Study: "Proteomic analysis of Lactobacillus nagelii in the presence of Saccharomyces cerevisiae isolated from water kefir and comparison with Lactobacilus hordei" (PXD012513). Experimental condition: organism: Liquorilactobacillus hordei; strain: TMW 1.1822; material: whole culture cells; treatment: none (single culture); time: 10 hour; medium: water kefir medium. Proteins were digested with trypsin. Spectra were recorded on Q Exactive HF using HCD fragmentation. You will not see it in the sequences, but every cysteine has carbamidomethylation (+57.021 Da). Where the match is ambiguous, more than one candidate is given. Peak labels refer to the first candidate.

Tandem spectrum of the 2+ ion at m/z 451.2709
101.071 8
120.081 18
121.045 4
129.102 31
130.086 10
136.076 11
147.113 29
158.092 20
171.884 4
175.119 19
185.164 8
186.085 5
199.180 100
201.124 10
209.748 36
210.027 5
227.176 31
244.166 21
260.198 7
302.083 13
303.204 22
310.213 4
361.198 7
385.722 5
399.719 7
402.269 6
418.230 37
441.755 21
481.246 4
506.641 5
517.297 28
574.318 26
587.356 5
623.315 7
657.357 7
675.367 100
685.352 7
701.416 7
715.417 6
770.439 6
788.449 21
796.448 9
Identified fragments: 147.113 y1, 303.204 y3, 418.230 y4, 517.297 y5, 574.318 y6, 675.367 y7, 788.449 y8, 227.176 b2, 129.102 y1-18, 130.086 y1-17, 657.357 y7-18, 770.439 y8-18, 385.722 y8-18^2+, 310.213 b3-18, 199.180 a2
What it could be:
1. LLTGVN(deam)GVK | high, 99%
Elemental formula: C40H72N10O13
Calculated monoisotopic mass: 900.5280 Da
Mass error: -0.9 ppm
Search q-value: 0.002
Protein: Penicillin-binding protein (BSQ49_07500, A0A3S6QQS6)
Location: 213-221